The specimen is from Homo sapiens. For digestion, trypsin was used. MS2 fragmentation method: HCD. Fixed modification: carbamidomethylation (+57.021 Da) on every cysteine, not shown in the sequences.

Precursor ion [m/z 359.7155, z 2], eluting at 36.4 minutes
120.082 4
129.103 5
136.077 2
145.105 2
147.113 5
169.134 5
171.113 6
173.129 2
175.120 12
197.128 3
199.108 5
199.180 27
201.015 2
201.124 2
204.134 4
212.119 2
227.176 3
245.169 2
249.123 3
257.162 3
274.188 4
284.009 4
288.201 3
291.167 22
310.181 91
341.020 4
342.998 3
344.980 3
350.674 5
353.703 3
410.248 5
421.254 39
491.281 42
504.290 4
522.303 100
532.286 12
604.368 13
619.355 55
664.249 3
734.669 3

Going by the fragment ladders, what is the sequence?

A precursor at m/z 359.7155 with charge 2+ means a neutral mass of 717.416 Da.

y ions: C-terminus first, starting mass water plus a proton (19.018):
y1 175.120: +156.102 = R
y2 274.188: +99.068 = V
y3 421.254: +147.066 = F
y4 522.303: +101.049 = T
y5 619.355: +97.052 = P
MH+ exceeds the last y ion by 99.07, corresponding to V

The match is the peptide VPTFVR. Its calculated mass is 717.417 Da.

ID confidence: confident
Peak assignments:
- 120.082: immonium F
- 169.134: a2
- 171.113: internal-PT-CO
- 175.120: y1
- 197.128: b2
- 199.108: internal-PT
- 249.123: internal-TF
- 257.162: y2-NH3
- 274.188: y2
- 310.181: y5 2+
- 421.254: y3
- 504.290: y4-H2O
- 522.303: y4
- 619.355: y5